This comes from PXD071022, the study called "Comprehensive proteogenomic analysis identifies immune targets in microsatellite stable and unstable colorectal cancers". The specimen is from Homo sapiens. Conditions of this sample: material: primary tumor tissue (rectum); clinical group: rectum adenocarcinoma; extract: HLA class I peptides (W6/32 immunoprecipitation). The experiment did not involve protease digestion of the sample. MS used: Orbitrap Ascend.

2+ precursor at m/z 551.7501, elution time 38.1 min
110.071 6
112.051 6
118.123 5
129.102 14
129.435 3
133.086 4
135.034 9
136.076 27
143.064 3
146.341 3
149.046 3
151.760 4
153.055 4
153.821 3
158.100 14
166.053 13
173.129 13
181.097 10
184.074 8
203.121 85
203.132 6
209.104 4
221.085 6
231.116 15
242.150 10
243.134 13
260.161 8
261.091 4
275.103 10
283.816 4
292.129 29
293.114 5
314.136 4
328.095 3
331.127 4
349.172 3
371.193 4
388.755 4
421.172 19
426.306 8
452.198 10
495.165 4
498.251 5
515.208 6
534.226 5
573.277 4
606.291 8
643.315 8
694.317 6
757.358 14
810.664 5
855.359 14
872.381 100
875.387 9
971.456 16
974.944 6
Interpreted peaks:
y1 166.053
y5 643.315
y6 757.358
y7 872.381
y8 971.456
b2 231.116
y7-NH3 855.359
a2 203.121
int. DNT 331.127
First choice: MVDNTKFTM[Oxidation], 99%
Calculated mass: 1101.4835 Da
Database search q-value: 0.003
Protein: ER membrane protein complex subunit 8 (EMC8, O43402)
Taxon: Homo sapiens
Precursor neutral mass: 1101.486 Da